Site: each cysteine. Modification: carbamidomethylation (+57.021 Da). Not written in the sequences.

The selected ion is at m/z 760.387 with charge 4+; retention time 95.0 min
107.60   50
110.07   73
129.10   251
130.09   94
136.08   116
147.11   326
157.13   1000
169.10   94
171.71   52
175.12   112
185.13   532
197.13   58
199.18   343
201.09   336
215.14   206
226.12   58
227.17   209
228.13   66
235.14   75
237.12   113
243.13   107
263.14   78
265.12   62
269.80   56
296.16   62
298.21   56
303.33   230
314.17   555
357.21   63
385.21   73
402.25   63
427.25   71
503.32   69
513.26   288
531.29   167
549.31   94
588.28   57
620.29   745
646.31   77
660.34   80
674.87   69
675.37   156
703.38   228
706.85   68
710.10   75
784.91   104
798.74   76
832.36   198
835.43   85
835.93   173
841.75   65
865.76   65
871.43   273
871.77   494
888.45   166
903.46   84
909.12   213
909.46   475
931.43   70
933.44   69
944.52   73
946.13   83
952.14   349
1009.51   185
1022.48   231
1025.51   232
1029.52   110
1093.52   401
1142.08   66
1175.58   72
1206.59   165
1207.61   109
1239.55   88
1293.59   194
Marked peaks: 157.13 = a2, 314.17 = b3, 185.13 = b2, 871.77 = y22^3 13C, 909.46 = y23^3 13C, 952.14 = y24^3, 199.18 = internal LI-CO, 201.09 = internal AE, 513.26 = y8^2, 871.43 = y22^3, 1025.51 = y8, 703.38 = y12^2, 909.12 = y23^3, 227.17 = internal LI, 215.14 = internal IE-CO, 1009.51 = y17^2, 531.29 = y4, 888.45 = y7, 1206.59 = y20^2, 136.08 = imm. Y, 237.12 = internal TY-CO, 175.12 = y1, 243.13 = internal IE, 784.91 = y13^2, 835.43 = y14^2, 646.31 = y5, 110.07 = imm. H, 427.25 = b4, 674.87 = y11^2, 228.13 = internal IN, 1142.08 = y19^2, 402.25 = y3, 265.12 = internal TY, 296.16 = b3-H2O
Likeliest peptide: AIEIAEEHKNSFTYGPLIHNKDEINR, 99%
Backbone bonds with an ion: 16 of 25; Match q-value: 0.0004; Measured neutral mass: 3037.519 Da; Order taken from the database: A1-I2, A5-E6, H8-K9, N10-F12, P16-I18, N20-K21, I24-N25

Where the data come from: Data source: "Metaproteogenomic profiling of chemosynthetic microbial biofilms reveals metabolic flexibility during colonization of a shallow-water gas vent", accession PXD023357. Experimental condition: organism: microbial mat metagenome (Epsilon- and Gammaproteobacteria); material: filamentous microbial biofilm; setting: shallow-water marine gas vent, about 3 m depth; extract: total protein, Laemmli buffer and urea, in-gel trypsin digest; method: label-free nanoLC-MS/MS, C18, Q Exactive HF, data-dependent acquisition. Digest: trypsin.